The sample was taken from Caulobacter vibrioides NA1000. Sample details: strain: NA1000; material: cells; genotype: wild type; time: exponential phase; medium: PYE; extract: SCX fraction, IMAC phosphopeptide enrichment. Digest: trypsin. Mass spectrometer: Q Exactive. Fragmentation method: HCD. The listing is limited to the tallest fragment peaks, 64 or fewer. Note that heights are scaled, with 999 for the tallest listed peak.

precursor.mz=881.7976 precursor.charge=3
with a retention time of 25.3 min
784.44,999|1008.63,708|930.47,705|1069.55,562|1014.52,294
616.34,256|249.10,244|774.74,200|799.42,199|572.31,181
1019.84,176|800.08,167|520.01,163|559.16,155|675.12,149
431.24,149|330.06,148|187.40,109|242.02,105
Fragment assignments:
249.10,b2+
572.31,b5+
616.34,y6+
784.44,y8+
930.47,b17++
1014.52,b19++
1069.55,y11+
Candidate: (pyro)-QHPILHIDNTATHLGLDPAPVMAAK, 60%
Measured neutral mass: 2642.371 Da